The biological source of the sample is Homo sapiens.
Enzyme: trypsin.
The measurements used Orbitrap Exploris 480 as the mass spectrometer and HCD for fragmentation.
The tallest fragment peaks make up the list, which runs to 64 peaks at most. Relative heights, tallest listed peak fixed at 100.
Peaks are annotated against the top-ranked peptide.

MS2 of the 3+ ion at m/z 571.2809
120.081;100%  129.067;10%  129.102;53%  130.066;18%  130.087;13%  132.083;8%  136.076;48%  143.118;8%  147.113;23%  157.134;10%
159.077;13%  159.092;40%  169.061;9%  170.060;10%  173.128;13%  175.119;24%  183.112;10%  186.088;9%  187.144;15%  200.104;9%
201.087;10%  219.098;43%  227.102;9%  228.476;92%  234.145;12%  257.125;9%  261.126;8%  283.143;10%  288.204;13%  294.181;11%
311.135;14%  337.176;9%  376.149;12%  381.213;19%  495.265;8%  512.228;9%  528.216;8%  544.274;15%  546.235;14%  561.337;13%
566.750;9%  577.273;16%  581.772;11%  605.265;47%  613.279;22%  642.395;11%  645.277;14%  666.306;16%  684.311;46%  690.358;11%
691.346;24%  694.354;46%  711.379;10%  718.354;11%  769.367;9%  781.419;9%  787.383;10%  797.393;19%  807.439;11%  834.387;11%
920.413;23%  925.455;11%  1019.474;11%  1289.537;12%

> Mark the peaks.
{"y(1) +R": 175.119, "y(4) +YCA": 512.228, "y(5) +T": 613.279, "y(6) +A": 684.311, "y(7) +L": 797.393, "y(8) +Q": 925.455, "b(2) +QA": 200.104, "b(5) +QSM": 546.235, "b(7) +IQ": 787.383, "y(6)-H2O": 666.306, "b(3)-NH3": 311.135, "b(5)-H2O": 528.216, "b(7)-H2O": 769.367, "Y immonium": 136.076}

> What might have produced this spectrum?
QAQSMIQQLATYCAR (near certain)

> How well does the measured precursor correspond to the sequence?
Expected m/z 571.2800; deviation +1.6 ppm.

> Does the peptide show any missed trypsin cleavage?
Zero.

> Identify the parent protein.
Probable ATP-dependent RNA helicase DDX56 (DDX56, Q9NY93), residues 97 to 111.

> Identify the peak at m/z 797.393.
m/z 797.393 is identified as y(7), representing the last 7 residues (LATYCAR), charge 1+.